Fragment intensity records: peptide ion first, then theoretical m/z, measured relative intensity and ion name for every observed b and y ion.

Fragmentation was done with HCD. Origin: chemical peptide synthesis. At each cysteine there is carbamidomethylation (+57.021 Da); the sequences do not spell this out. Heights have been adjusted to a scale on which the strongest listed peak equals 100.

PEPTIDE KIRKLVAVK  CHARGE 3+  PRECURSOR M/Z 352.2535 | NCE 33
<peaks>
x=147.1128 y=100 y1
x=246.1812 y=27 y2
x=317.2183 y=25 y3
x=320.2368 y=9 b5++
x=369.7711 y=8 b6++
x=398.2874 y=29 b3
x=405.2896 y=18 b7++
x=407.2871 y=8 y7++
x=416.2867 y=14 y4
x=463.8291 y=41 y8++
x=526.3824 y=12 b4
x=639.4664 y=16 b5
x=738.5349 y=6 b6
x=809.5720 y=9 b7
</peaks>

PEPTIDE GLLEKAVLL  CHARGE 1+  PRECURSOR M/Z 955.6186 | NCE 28
<peaks>
x=171.1128 y=3 b2
x=284.1969 y=15 b3
x=413.2395 y=18 b4
x=541.3344 y=22 b5
x=543.3865 y=9 y5
x=612.3715 y=66 b6
x=672.4291 y=5 y6
x=711.4399 y=100 b7
x=785.5131 y=2 y7
x=824.5240 y=75 b8
</peaks>

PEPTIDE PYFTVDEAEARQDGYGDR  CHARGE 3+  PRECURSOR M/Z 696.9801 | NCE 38
<peaks>
x=175.1190 y=68 y1
x=261.1234 y=61 b2
x=290.1459 y=2 y2
x=347.1674 y=9 y3
x=408.1918 y=9 b3
x=483.7230 y=2 y8++
x=509.2395 y=5 b4
x=510.2307 y=6 y4
x=519.2416 y=37 y9++
x=567.2521 y=100 y5
x=583.7629 y=2 y10++
x=619.2814 y=21 y11++
x=682.2791 y=11 y6
x=683.8027 y=59 y12++
x=741.3162 y=26 y13++
x=790.8504 y=23 y14++
x=810.3376 y=15 y7
x=841.3743 y=40 y15++
x=914.9084 y=52 y16++
x=996.4401 y=30 y17++
x=1037.4760 y=1 y9
</peaks>

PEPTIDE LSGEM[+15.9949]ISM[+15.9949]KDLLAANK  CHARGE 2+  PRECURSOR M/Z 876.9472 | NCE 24
<peaks>
x=261.1557 y=100 y2
x=332.1928 y=100 y3
x=403.2299 y=100 y4
x=683.8571 y=50 y12++
x=776.8891 y=100 y14++
x=1106.5874 y=50 y10
x=1421.7014 y=50 b13
</peaks>

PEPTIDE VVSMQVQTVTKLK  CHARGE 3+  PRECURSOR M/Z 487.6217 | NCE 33
<peaks>
x=631.8605 y=100 y11++
x=689.4556 y=50 y6
x=817.5142 y=50 y7
x=916.5826 y=100 y8
</peaks>

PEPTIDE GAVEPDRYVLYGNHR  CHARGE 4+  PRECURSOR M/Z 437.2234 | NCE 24
<peaks>
x=129.0659 y=13 b2
x=175.1190 y=4 y1
x=228.1343 y=7 b3
x=242.1248 y=3 y4++
x=312.1779 y=2 y2
x=323.6564 y=13 y5++
x=380.1985 y=6 y6++
x=393.2123 y=1 y9+++
x=426.2208 y=3 y3
x=454.2296 y=1 b5
x=463.9056 y=89 y11+++
x=483.2422 y=26 y4
x=494.2484 y=3 b9++
x=506.9198 y=7 y12+++
x=539.9426 y=9 y13+++
x=589.3149 y=3 y9++
x=632.3220 y=2 b11++
x=646.3056 y=31 y5
x=646.8284 y=3 y10++
x=695.3547 y=100 y11++
x=759.3896 y=10 y6
x=759.8760 y=7 y12++
</peaks>

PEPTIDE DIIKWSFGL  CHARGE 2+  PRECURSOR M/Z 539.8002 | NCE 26
<peaks>
x=132.1019 y=32 y1
x=189.1234 y=38 y2
x=229.1183 y=38 b2
x=336.1918 y=6 y3
x=342.2024 y=4 b3
x=425.7447 y=5 y7++
x=609.3031 y=9 y5
x=737.3981 y=42 y6
x=743.4086 y=9 b6
x=850.4822 y=100 y7
x=890.4771 y=10 b7
</peaks>